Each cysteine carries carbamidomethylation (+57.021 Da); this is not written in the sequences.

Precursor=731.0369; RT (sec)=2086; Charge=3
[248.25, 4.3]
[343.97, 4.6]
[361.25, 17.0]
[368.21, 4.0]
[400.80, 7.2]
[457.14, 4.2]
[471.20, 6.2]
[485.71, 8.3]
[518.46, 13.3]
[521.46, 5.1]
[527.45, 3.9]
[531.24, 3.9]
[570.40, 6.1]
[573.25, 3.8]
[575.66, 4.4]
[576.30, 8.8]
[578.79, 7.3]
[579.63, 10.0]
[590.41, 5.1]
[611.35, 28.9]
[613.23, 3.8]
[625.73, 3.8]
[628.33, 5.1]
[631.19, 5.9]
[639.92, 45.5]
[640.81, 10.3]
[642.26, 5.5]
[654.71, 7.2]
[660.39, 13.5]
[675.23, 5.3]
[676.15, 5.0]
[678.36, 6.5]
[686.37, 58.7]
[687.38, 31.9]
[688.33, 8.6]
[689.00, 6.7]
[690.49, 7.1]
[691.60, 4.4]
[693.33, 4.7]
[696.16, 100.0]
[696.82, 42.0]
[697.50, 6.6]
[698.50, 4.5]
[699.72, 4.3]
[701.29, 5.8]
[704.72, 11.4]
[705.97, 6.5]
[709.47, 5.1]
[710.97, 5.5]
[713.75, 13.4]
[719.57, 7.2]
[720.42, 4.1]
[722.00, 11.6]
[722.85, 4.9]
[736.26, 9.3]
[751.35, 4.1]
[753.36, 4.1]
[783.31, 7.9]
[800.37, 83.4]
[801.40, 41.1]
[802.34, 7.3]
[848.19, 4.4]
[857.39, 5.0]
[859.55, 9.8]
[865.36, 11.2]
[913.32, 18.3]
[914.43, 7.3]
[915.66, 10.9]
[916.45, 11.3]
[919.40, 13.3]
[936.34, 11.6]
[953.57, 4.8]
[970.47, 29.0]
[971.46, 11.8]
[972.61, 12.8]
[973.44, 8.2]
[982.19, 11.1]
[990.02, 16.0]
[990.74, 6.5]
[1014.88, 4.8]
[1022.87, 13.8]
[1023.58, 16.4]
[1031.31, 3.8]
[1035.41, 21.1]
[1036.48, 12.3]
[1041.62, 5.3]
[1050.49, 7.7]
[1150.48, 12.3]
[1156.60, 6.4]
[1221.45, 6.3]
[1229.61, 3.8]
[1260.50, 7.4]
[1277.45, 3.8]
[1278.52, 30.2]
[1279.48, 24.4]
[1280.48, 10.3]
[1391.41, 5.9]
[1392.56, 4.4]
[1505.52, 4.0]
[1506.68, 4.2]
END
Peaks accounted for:
248.25: y2
361.25: y3
686.37: y6
800.37: y7
970.47: y9
485.71: y9++
1041.62: y10
521.46: y10++
1156.60: y11
578.79: y11++
628.33: y12++
990.02: y18++
573.25: b5
736.26: b6
865.36: b7
936.34: b8
1035.41: b9
1150.48: b10
575.66: b10++
1221.45: b11
611.35: b11++
1278.52: b12
639.92: b12++
696.16: b13++
753.36: b14++
859.55: b16++
972.61: b18++
1022.87: b19++
919.40: b8-NH3
1260.50: b12-H2O
687.38: y6 13C
801.40: y7 13C
971.46: y9 13C
1036.48: b9 13C
1279.48: b12 13C
First choice: IVN(deam)MNYEAVDAGINPDILTK 55%; alternatively IVNMN(deam)YEAVDAGINPDILTK 45%
Too few site-determining ions to place the modification firmly.
Observed mass: 2190.089 Da

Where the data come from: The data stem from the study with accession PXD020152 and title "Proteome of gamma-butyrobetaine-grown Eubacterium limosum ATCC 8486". Source species: Eubacterium limosum. The sample: strain: ATCC 8486; genome: CP019962.1; material: cells; treatment: gamma-butyrobetaine as growth substrate; dose: 50 mM; medium: defined anaerobic low salt medium. Digestion enzyme: trypsin. Instrument used: Orbitrap Fusion. The fragment scans are low resolution (about ±0.5 m/z).